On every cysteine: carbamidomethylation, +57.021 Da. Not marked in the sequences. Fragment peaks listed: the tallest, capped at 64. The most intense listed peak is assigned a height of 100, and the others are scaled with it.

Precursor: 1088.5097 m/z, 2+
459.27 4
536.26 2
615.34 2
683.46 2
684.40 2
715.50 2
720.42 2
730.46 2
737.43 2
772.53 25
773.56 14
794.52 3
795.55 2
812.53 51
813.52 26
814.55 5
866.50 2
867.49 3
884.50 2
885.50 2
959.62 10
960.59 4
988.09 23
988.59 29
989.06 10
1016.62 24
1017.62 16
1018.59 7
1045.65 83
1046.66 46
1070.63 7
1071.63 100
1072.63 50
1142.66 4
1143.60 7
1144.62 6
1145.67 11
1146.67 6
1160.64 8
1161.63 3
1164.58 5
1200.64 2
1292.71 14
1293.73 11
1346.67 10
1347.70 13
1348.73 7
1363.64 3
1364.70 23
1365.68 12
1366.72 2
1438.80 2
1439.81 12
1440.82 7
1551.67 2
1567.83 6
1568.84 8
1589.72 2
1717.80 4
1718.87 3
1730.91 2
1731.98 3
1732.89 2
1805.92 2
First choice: NSPFYQFFQ[Deamidated]GFPGAQSPQK, probability 0.98
Molecular formula: C103H138N24O29
Backbone bonds with an ion: 12 of 18
Protein's organism: Acidithiobacillus caldus
Observed mass: 2175.005 Da
Interpreted peaks: 459.27 -> y4 | 715.50 -> y7 | 812.53 -> y8 | 959.62 -> y9 | 1016.62 -> y10 | 1145.67 -> y11 | 1292.71 -> y12 | 1439.81 -> y13 | 1567.83 -> y14 | 1730.91 -> y15 | 988.09 -> y17++ | 737.43 -> b6 | 884.50 -> b7 | 1160.64 -> b9 | 1364.70 -> b11 | 1589.72 -> b14 | 1717.80 -> b15 | 794.52 -> y8-H2O | 720.42 -> b6-NH3 | 866.50 -> b7-H2O | 867.49 -> b7-NH3 | 1142.66 -> b9-H2O | 1143.60 -> b9-NH3 | 1200.64 -> b10-NH3 | 1346.67 -> b11-H2O | 1347.70 -> b11-NH3 | 813.52 -> y8 13C | 960.59 -> y9 13C | 1017.62 -> y10 13C | 1144.62 -> b9-NH3 13C | 1146.67 -> y11 13C | 1161.63 -> b9 13C | 1293.73 -> y12 13C | 1348.73 -> b11-NH3 13C | 1365.68 -> b11 13C | 1440.82 -> y13 13C | 1718.87 -> b15 13C

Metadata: Derived from Acidithiobacillus caldus. Recorded for this sample: material: planktonic cells. Protein digestion was performed with trypsin. Recorded on LTQ Orbitrap Elite. Fragment m/z values are accurate only to about 0.5.